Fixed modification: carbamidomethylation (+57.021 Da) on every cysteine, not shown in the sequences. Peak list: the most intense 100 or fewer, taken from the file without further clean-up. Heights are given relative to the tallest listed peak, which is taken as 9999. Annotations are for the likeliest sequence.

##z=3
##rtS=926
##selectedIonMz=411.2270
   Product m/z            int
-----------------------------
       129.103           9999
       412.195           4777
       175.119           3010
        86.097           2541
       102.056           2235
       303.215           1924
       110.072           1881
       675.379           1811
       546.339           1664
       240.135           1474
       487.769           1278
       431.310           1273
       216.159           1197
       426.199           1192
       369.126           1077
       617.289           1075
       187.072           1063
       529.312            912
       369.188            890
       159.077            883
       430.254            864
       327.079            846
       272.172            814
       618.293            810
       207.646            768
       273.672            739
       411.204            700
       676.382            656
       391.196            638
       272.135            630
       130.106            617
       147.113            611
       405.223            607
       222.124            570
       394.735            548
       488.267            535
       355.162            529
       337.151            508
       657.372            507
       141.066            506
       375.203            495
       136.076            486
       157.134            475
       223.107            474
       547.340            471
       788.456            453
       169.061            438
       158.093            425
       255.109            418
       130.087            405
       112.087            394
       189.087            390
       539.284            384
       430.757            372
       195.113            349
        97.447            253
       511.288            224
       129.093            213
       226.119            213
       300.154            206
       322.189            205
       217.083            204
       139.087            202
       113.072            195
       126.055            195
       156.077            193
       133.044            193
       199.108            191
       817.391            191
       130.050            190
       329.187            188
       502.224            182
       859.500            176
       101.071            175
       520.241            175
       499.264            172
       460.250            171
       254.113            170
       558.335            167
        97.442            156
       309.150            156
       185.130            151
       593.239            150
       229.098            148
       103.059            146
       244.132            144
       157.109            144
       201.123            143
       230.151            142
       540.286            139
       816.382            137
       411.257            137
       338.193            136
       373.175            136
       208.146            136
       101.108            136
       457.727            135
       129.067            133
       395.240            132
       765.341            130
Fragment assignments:
147.11: y(1) +K
303.22: y(2) +R
431.31: y(3) +K
216.16: y(3) 2+
546.34: y(4) +N(deam)
273.67: y(4) 2+
675.38: y(5) +E
338.19: y(5) 2+
859.50: y(7) +LA
430.25: y(7) 2+
244.13: b(3) +AAT
373.18: b(4) +E
129.10: y(1)-H2O
130.09: y(1)-NH3
207.65: y(3)-NH3 2+
529.31: y(4)-NH3
657.37: y(5)-H2O
329.19: y(5)-H2O 2+
226.12: b(3)-H2O
355.16: b(4)-H2O
539.28: b(6)-H2O
405.22: precursor-H2O 3+
86.10: immonium L/I
101.11: immonium K
102.06: immonium E
112.09: immonium R-NH3
103.06: immonium E M+1
130.11: y(1)-H2O M+1
208.15: y(3)-NH3 2+ M+1
430.76: y(7) 2+ M+1
540.29: b(6)-H2O M+1
547.34: y(4) M+1
676.38: y(5) M+1
Ranking:
1. AATELAEN(deam)KRK [favoured]
2. AATEALEN(deam)KRK [outside chance]
These differ by one swap of neighbours.
Observed mass: 1230.659 Da

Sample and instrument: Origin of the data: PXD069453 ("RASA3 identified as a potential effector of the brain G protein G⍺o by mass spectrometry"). Species sampled: Mus musculus. Experimental condition: material: whole brain lysate immunoprecipitate; treatment: anti-Gαo IP, GTPγS; dose: 100 µM nucleotide; extract: gel plug in-gel tryptic digest. Cleavage enzyme: trypsin. Acquired on Q Exactive Plus with HCD.